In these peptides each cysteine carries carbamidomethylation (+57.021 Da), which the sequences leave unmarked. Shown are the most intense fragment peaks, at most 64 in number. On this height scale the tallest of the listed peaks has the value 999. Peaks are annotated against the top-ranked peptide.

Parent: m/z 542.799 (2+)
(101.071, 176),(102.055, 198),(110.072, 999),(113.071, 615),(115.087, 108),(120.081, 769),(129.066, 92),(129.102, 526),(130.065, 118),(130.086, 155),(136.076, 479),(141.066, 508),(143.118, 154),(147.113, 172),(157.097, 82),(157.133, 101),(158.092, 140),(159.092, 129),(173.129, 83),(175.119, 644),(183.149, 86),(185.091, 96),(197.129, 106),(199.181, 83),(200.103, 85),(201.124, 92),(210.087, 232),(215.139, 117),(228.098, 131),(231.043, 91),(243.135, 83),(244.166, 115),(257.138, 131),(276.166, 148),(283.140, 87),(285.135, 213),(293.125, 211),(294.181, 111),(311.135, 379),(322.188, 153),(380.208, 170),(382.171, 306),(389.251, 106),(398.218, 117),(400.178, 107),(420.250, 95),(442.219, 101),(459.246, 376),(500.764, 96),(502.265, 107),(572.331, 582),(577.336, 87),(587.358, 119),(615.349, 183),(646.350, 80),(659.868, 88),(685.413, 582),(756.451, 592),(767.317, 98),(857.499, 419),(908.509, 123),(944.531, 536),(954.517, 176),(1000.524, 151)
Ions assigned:
Imm-H: 110.072
Imm-F: 120.081
y1: 175.119
a1: 113.071
y6: 756.451
y4: 572.331
y5: 685.413
y8: 944.531
b1: 141.066
y7: 857.499
b3-H2O: 311.135
y3: 459.246
b4-H2O: 382.171
b2-H2O: 210.087
int(HF): 285.135
y2: 322.188
y1-NH3: 158.092
b2: 228.098
int(HF-CO): 257.138
int(LHF): 398.218
b4: 400.178
y3-NH3: 442.219
y7-H2O 2+: 420.250
a2: 200.103
Sequence: (carb)-PSTAILHFR
How sure: 99%
Mods: carbamylation on the N-terminus; Chemical formula: C49H77N15O13; Explained intensity: 61%

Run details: The analysed material came from Homo sapiens. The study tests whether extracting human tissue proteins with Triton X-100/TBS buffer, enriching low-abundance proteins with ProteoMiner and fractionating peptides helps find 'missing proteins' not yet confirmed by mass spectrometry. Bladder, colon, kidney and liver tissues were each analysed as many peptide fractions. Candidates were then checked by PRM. The sample: material: liver tissue; method: LC-MS/MS, Q Exactive HF. Fragmentation was done with HCD.